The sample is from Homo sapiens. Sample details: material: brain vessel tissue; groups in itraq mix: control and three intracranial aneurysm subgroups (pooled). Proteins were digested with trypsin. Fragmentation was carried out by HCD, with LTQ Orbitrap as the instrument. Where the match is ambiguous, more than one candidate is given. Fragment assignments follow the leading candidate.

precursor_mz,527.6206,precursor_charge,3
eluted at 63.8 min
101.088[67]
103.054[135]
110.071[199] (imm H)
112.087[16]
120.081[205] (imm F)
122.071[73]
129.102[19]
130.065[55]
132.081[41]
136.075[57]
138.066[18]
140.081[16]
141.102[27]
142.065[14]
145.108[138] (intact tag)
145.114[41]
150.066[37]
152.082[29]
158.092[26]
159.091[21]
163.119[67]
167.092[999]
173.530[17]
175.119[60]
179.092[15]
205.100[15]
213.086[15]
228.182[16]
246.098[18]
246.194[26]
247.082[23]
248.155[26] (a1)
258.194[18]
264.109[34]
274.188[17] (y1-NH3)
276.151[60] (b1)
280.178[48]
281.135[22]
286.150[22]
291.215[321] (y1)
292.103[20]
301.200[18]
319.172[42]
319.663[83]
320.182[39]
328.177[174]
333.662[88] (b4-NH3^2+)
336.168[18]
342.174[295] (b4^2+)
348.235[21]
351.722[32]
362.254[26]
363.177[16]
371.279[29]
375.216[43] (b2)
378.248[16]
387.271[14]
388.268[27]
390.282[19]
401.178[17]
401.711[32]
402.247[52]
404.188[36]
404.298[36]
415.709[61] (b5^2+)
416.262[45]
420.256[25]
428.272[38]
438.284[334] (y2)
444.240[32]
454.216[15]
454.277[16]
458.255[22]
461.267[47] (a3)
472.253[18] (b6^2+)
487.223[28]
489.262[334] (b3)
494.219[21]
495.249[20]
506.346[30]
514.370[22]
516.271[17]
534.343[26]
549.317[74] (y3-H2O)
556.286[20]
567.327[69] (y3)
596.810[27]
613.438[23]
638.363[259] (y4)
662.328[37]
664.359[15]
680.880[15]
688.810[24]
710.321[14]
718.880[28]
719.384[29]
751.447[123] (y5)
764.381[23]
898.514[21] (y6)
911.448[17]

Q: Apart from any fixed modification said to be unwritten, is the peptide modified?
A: Yes. Present: an iTRAQ 4-plex tag on the N-terminus, carbamidomethylation on H4 and an iTRAQ 4-plex tag on K10.

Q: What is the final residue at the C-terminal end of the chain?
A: K = lysine.

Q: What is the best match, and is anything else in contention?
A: (itraq4)-MVNH(cam)FIAEFK(itraq4)
Estimated confidence: 0.90
Not ruled out: nothing close

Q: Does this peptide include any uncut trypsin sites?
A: There are none.

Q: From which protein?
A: Heat shock cognate 71 kDa protein (HSPA8, P11142), residues 237 to 246.